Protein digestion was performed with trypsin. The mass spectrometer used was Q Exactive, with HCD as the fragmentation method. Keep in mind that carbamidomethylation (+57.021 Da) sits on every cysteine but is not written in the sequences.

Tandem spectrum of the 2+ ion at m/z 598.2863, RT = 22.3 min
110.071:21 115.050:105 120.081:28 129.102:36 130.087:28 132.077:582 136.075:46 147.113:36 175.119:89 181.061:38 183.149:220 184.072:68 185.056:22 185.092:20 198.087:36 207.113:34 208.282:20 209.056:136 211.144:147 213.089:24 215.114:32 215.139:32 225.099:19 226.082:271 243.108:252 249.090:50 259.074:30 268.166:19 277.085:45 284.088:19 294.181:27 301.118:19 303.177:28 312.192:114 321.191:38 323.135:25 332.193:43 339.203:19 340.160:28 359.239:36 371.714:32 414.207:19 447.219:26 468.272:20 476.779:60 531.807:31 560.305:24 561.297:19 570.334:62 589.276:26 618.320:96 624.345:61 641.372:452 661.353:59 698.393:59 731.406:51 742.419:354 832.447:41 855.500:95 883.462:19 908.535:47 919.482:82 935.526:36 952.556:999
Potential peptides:
* M[Oxidation]ESTLGSDLAR | highly likely, 90%
PTMs: oxidation on M1; Formula: C47H82N14O20S; Theoretical neutral mass: 1194.5551 Da; Precursor error: +2.5 ppm; Backbone bonds with an ion: 7 of 10; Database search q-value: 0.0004; Precursor neutral mass: 1194.558 Da
Matched peaks:
- 175.119: y1
- 213.089: b2-CH4SO
- 249.090: a2
- 259.074: b2-H2O
- 277.085: b2
- 359.239: y3
- 561.297: y5
- 589.276: prec-H2O++
- 618.320: y6
- 731.406: y7
- 832.447: y8
- 919.482: y9